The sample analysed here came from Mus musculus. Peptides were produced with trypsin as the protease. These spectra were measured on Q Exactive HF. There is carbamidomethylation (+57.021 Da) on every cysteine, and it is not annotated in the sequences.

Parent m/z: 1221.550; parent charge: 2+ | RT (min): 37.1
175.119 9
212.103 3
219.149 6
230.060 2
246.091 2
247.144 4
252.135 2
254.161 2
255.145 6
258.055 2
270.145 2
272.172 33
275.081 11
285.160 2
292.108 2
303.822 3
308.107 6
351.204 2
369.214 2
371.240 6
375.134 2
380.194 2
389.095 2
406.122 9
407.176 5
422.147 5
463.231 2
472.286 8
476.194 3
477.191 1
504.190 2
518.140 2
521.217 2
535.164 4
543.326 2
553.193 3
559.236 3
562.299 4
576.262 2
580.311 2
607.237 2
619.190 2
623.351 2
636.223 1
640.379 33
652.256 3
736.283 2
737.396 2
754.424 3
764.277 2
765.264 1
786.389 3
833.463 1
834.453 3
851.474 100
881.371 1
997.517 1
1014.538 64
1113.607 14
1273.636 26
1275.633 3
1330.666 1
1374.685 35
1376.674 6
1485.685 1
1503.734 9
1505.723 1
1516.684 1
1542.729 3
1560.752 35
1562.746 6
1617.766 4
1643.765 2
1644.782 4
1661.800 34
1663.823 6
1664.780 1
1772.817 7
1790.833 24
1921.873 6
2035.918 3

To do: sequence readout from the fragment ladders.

The neutral mass calculated from the precursor m/z 1221.550 and charge 2+ is 2441.085 Da.

Here is the y series, read from the C-terminus and starting from water plus a proton (19.018):
y1 175.119: +156.101 = R
y2 272.172: +97.053 = P
y3 371.240: +99.068 = V
y4 472.286: +101.046 = T
y5 543.326: +71.040 = A
y6 640.379: +97.053 = P
y7 754.424: +114.045 = N
y8 851.474: +97.050 = P
y9 1014.538: +163.064 = Y
y10 1113.607: +99.069 = V
y11 1273.636: +160.029 = C(+57.02)
y12 1374.685: +101.049 = T
y13 1503.734: +129.049 = E
y14 1560.752: +57.018 = G
y15 1661.800: +101.048 = T
y16 1790.833: +129.033 = E
y17 1921.873: +131.040 = M
y18 2035.918: +114.045 = N
The last y ion falls 406.17 short of MH+, which corresponds to a stretch that the mass alone does not identify

We read the b series from the N-terminus, starting from a proton (1.007):
b2 247.144: +246.137 = a gap consistent with F + V
b3 407.176: +160.032 = C(+57.02)
b4 521.217: +114.041 = N
b5 652.256: +131.039 = M

These steps get as far as {246.137}CNMETGETCVYPNPATVPR, leaving the gaps open.

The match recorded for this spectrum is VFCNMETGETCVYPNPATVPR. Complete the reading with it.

- VF: calculated 246.137, observed 246.137
The whole peptide comes to 2441.081 Da, against 2441.085 measured.

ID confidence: 99%
Identified fragments:
- 175.119: y1+ +R
- 272.172: y2+ +P
- 371.240: y3+ +V
- 472.286: y4+ +T
- 543.326: y5+ +A
- 640.379: y6+ +P
- 754.424: y7+ +N
- 851.474: y8+ +P
- 1014.538: y9+ +Y
- 1113.607: y10+ +V
- 1273.636: y11+ +C
- 1374.685: y12+ +T
- 1503.734: y13+ +E
- 1560.752: y14+ +G
- 1661.800: y15+ +T
- 1790.833: y16+ +E
- 1921.873: y17+ +M
- 2035.918: y18+ +N
- 247.144: b2+ +VF
- 407.176: b3+ +C
- 521.217: b4+ +N
- 652.256: b5+ +M
- 254.161: y2-H2O+
- 255.145: y2-NH3+
- 623.351: y6-NH3+
- 737.396: y7-NH3+
- 833.463: y8-H2O+
- 834.453: y8-NH3+
- 997.517: y9-NH3+
- 1542.729: y14-H2O+
- 1644.782: y15-NH3+
- 1772.817: y16-H2O+
- 504.190: b4-NH3+
- 764.277: b6-NH3+
- 219.149: a2+
- 212.103: int. PN
- 246.091: int. NM
- 252.135: int. PAT-H2O
- 270.145: int. PAT
- 275.081: int. CN
- 308.107: int. FC
- 369.214: int. PATV
- 375.134: int. NME
- 380.194: int. PNPA
- 406.122: int. CNM
- 422.147: int. FCN
- 535.164: int. CNME
- 553.193: int. FCNM
- 580.311: int. PNPATV